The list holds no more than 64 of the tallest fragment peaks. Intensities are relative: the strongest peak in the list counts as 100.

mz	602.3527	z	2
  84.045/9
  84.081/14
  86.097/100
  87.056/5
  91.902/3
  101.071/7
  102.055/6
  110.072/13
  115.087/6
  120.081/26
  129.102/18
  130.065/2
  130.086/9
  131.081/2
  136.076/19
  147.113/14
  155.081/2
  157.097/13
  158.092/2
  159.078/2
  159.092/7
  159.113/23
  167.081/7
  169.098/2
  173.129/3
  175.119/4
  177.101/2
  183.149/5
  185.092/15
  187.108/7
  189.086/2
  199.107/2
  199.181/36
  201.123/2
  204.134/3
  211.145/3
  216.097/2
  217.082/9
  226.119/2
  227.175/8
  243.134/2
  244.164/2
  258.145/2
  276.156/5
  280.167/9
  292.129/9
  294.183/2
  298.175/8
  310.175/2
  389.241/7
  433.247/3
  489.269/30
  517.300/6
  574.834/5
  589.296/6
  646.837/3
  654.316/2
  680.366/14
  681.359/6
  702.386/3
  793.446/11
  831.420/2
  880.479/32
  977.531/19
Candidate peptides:
- LLPSLYQLEK 0.99
Molecular formula: C57H94N12O16
Calculated mass: 1202.6911 Da
Precursor error: -0.2 ppm
Bond coverage: 8 of 9
Observed mass: 1202.691 Da
Order not fixed by the main ion series: none
What each peak is: 84.045 is Imm-E-18 | 84.081 is Imm-K-17 | 86.097 is Imm-L/I | 101.071 is Imm-Q | 102.055 is Imm-E | 129.102 is y1-18 | 130.086 is y1-17 | 136.076 is Imm-Y | 147.113 is y1 | 157.097 is int PS-28 | 167.081 is int PS-18 | 173.129 is int SL-28 | 183.149 is int LP-28 | 185.092 is int PS | 199.181 is a2 | 201.123 is int SL | 211.145 is int LP | 227.175 is b2 | 243.134 is int LE | 258.145 is y2-18 | 276.156 is y2 | 280.167 is int LPS-18 | 292.129 is int YQ | 298.175 is int LPS | 389.241 is y3 | 489.269 is y8^2 | 517.300 is y4 | 589.296 is int PSLYQ | 680.366 is y5 | 702.386 is int PSLYQL | 793.446 is y6 | 880.479 is y7 | 977.531 is y8

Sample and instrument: Protease: trypsin. For these measurements the instrument was Q Exactive HF and fragmentation was done by HCD.